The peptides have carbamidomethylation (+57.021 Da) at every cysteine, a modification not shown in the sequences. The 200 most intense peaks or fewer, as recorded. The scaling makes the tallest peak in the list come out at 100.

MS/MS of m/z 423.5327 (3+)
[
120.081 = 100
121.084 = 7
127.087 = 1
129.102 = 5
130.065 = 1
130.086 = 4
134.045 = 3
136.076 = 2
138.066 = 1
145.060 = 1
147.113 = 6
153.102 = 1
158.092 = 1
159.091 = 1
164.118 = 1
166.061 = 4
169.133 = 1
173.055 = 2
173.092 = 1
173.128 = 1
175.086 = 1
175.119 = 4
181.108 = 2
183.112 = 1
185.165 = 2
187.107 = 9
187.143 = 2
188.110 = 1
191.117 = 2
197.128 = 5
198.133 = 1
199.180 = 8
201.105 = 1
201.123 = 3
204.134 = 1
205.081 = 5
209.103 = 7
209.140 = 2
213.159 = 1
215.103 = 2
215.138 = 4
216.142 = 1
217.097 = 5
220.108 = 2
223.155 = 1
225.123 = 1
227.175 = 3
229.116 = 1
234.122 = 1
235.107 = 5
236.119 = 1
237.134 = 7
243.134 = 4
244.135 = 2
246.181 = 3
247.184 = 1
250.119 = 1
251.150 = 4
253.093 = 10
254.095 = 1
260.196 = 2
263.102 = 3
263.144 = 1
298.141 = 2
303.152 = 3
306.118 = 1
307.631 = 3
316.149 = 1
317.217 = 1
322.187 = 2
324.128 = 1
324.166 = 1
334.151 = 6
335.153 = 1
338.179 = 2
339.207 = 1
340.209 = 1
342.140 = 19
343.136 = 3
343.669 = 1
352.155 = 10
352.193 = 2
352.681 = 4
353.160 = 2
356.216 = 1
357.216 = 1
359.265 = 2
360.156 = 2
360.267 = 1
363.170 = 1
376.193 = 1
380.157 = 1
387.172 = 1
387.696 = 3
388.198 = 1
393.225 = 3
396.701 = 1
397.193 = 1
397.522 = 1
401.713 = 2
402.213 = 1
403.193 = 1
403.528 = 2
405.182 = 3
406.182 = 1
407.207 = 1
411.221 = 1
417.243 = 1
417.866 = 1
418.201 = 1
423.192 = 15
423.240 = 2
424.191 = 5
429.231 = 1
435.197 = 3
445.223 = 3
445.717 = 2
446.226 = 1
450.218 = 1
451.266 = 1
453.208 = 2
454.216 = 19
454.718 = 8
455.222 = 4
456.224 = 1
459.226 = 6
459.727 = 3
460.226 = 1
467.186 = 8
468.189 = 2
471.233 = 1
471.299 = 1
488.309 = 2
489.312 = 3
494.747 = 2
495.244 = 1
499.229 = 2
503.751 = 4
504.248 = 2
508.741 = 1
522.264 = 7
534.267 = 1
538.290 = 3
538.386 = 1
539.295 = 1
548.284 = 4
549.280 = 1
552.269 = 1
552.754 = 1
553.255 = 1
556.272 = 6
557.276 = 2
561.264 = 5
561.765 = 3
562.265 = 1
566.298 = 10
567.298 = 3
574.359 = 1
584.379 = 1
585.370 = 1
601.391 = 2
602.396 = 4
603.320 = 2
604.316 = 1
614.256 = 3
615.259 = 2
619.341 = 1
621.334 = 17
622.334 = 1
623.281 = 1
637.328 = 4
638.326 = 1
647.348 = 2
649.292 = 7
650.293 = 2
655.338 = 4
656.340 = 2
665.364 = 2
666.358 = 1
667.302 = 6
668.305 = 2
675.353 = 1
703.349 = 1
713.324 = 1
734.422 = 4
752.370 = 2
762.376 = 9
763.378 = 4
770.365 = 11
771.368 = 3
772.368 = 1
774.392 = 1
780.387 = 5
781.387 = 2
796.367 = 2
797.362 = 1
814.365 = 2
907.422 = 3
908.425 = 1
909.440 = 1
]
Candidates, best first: {"FDVHDVTLHAD": "99%"}
Formula: C56H81N15O19 | Theoretical neutral mass: 1267.5833 Da | Precursor mass error: -5.5 ppm | Explained intensity: 50% | Bonds covered: 10 of 10 | From protein: Elongation factor 2 (EEF2, P13639) | Organism: Homo sapiens | Order not shown by the fragments: none
What each peak is:
immonium F	120.081
immonium F isotope	121.084
y1	134.045
int VT-CO	173.128
int HA-CO	181.108
int VT-H2O	183.112
int DV-CO	187.107
int TL-CO	187.143
int DV-CO isotope	188.110
int TL-H2O	197.128
int TL-H2O isotope	198.133
int VT	201.123
y2	205.081
int HA	209.103
int VH-CO	209.140
int DV	215.103
int TL	215.138
int TL isotope	216.142
int LH-CO	223.155
a2	235.107
int VH	237.134
b4++	250.119
int LH	251.150
int HD	253.093
int HD isotope	254.095
b2	263.102
int DVT-H2O	298.141
b5++	307.631
int DVT	316.149
int LHA	322.187
y3-H2O	324.128
y3	342.140
int DVTL	429.231
int VTLH	451.266
int HDVT	453.208
y8++	454.216
y8++ isotope	454.718
y8++ 2nd isotope	455.222
int DVHD	467.186
int DVHD isotope	468.189
a4	471.233
y9-H2O++	494.747
y9-H2O++ isotope	495.244
b4	499.229
y9++	503.751
y9++ isotope	504.248
y5	556.272
y5 isotope	557.276
y10++	561.264
y10++ isotope	561.765
y10++ 2nd isotope	562.265
b5	614.256
b5 isotope	615.259
y6-H2O	637.328
y6-H2O isotope	638.326
y6	655.338
y6 isotope	656.340
b6	713.324
y7	770.365
y7 isotope	771.368
y7 2nd isotope	772.368
b7-H2O	796.367
b7	814.365
y8	907.422
y8 isotope	908.425
b8-H2O	909.440

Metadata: The sample originates from Homo sapiens. Experimental condition: run type: fraction series; strain: HEK293; material: cells; dose: 250 µg peptide; fraction: 02. Which fragmentation method? HCD.